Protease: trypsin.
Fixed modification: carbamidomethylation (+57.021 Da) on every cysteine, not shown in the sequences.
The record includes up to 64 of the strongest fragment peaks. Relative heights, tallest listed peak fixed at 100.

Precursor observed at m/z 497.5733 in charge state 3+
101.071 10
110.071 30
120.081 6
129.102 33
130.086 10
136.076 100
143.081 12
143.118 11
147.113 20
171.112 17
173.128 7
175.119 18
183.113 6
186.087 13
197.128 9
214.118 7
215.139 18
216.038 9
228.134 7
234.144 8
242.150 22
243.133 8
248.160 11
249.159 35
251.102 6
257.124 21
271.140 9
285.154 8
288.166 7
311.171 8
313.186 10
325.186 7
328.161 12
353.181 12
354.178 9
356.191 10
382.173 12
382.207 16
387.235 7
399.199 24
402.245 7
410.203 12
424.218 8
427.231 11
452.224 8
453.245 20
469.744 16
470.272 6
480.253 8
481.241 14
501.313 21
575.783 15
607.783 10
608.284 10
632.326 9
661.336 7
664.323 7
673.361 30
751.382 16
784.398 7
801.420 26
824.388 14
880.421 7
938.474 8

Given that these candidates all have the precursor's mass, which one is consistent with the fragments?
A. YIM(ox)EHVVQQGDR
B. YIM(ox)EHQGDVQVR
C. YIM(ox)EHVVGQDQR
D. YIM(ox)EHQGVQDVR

Result: B, YIM(ox)EHQGDVQVR.

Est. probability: 99%
Annotated peaks:
175.119	y1
402.245	y3
501.313	y4
673.361	y6
801.420	y7
938.474	y8
469.744	y8++
607.783	y10++
664.323	y11++
784.398	y7-NH3
575.783	y10-CH4SO++
632.326	y11-CH4SO++
249.159	a2
101.071	imm. Q
110.071	imm. H
136.076	imm. Y
608.284	y10++ M+1